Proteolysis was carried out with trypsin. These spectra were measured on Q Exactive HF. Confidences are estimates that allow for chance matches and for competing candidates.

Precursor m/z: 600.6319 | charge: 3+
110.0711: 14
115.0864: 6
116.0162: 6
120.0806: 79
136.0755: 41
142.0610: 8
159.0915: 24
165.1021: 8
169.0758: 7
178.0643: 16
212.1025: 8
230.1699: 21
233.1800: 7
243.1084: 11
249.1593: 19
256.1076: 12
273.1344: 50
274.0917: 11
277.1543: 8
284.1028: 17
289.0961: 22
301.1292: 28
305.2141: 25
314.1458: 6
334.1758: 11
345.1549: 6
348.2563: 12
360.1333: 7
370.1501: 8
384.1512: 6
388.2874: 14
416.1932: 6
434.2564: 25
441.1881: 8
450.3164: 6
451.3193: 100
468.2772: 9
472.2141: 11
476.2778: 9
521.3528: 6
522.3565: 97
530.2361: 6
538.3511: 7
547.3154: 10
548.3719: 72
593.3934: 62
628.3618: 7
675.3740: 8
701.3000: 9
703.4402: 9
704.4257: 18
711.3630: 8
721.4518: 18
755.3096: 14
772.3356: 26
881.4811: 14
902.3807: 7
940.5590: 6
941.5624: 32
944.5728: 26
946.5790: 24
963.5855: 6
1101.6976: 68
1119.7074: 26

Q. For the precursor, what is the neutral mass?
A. 1798.874 Da, which is the difference m/z − 1.00728 multiplied by 3.

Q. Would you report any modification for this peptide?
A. Yes, the peptide is modified: carbamidomethylation on C10 and a TMTpro tag on K14.

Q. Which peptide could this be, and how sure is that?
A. NWSAAGNAFC[+57.0215]QAAK[+304.2071]
Chance of being right: 99%
Alternative assignments: none

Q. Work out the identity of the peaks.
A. 120.0806 [Imm-F] | 159.0915 [Imm-W] | 243.1084 [internal AGN] | 273.1344 [a2] | 284.1028 [b2-NH3] | 289.0961 [internal C[+57.0215]Q] | 301.1292 [b2] | 305.2141 [cleaved tag] | 314.1458 [internal AAGN] | 345.1549 [internal WSA] | 360.1333 [internal C[+57.0215]QA] | 370.1501 [b3-H2O] | 416.1932 [internal WSAA] | 441.1881 [b4-H2O] | 451.3193 [y1] | 522.3565 [y2] | 530.2361 [b5] | 593.3934 [y3] | 701.3000 [b7] | 703.4402 [y4-H2O] | 704.4257 [y4-NH3] | 721.4518 [y4] | 755.3096 [b8-NH3] | 772.3356 [b8] | 881.4811 [y5] | 902.3807 [b9-NH3]

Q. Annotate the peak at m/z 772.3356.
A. The ion b8 accounts for m/z 772.3356: the first 8 residues (NWSAAGNA), charge 1+.